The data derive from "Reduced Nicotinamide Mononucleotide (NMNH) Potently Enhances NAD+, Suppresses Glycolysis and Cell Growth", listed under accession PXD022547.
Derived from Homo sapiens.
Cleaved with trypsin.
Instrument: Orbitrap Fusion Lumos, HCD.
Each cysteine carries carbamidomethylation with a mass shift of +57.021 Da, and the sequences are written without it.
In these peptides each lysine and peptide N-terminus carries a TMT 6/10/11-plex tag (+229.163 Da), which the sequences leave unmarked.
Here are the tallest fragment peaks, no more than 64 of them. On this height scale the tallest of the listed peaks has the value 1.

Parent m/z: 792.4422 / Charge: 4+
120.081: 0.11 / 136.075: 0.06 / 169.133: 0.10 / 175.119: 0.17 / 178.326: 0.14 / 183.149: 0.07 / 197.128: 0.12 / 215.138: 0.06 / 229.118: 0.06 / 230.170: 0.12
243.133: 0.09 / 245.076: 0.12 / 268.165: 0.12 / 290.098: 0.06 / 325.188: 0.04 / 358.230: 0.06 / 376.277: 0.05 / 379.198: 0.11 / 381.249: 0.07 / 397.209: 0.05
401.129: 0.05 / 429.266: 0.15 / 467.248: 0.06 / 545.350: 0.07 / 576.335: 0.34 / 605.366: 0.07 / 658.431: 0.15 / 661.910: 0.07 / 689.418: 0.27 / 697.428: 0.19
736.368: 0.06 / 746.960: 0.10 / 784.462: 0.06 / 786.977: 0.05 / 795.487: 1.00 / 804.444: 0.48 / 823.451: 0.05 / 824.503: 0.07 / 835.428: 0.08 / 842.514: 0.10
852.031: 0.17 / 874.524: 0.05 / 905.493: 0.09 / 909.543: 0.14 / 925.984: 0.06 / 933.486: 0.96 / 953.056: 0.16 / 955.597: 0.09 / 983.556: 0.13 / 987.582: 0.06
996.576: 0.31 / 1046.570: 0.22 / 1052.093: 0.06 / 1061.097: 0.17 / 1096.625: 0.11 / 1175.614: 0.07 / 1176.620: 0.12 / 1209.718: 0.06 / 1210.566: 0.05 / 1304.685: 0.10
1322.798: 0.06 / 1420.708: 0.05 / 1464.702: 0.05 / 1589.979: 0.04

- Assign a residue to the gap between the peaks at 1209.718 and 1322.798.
  The match is leucine or isoleucine (L/I): gap 113.080, residue mass 113.084.

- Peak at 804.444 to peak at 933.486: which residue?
  Gap: 129.042 | Match: glutamate (E) | Residue mass: 129.043

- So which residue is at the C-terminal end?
  Arginine (R)

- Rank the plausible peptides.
  QAFLDELESSDLPVALLLAQHKDR - 0.99

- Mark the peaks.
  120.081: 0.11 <imm. F> / 136.075: 0.06 <unknown> / 169.133: 0.10 <int(PV-28)> / 175.119: 0.17 <y1> / 178.326: 0.14 <unknown> / 183.149: 0.07 <unknown> / 197.128: 0.12 <int(PV)> / 215.138: 0.06 <int(EL-28)> / 229.118: 0.06 <int(LD)> / 230.170: 0.12 <cleaved tag>
243.133: 0.09 <int(EL)> / 245.076: 0.12 <int(DE)> / 268.165: 0.12 <int(PVA)> / 290.098: 0.06 <int(SSD)> / 325.188: 0.04 <unknown> / 358.230: 0.06 <b1> / 376.277: 0.05 <unknown> / 379.198: 0.11 <unknown> / 381.249: 0.07 <int(LPVA)> / 397.209: 0.05 <unknown>
401.129: 0.05 <unknown> / 429.266: 0.15 <b2> / 467.248: 0.06 <unknown> / 545.350: 0.07 <unknown> / 576.335: 0.34 <b3> / 605.366: 0.07 <y8^2+> / 658.431: 0.15 <unknown> / 661.910: 0.07 <y9^2+> / 689.418: 0.27 <b4> / 697.428: 0.19 <y10^2+>
736.368: 0.06 <unknown> / 746.960: 0.10 <y11^2+> / 784.462: 0.06 <y4> / 786.977: 0.05 <y12-17^2+> / 795.487: 1.00 <y12^2+> / 804.444: 0.48 <b5> / 823.451: 0.05 <unknown> / 824.503: 0.07 <unknown> / 835.428: 0.08 <unknown> / 842.514: 0.10 <unknown>
852.031: 0.17 <y13^2+> / 874.524: 0.05 <unknown> / 905.493: 0.09 <a6> / 909.543: 0.14 <y14^2+> / 925.984: 0.06 <unknown> / 933.486: 0.96 <b6> / 953.056: 0.16 <y15^2+> / 955.597: 0.09 <unknown> / 983.556: 0.13 <y6> / 987.582: 0.06 <unknown>
996.576: 0.31 <y16^2+> / 1046.570: 0.22 <b7> / 1052.093: 0.06 <y17-18^2+> / 1061.097: 0.17 <y17^2+> / 1096.625: 0.11 <unknown> / 1175.614: 0.07 <b8> / 1176.620: 0.12 <unknown> / 1209.718: 0.06 <y8> / 1210.566: 0.05 <unknown> / 1304.685: 0.10 <unknown>
1322.798: 0.06 <y9> / 1420.708: 0.05 <unknown> / 1464.702: 0.05 <b11> / 1589.979: 0.04 <y12>
Probable second peptide in the scan: TLTLPSLPLNSADEIYELR, 3+, precursor 792.11. Ions: 545.350 is b3, 658.431 is b4, 842.514 is b6, 955.597 is b7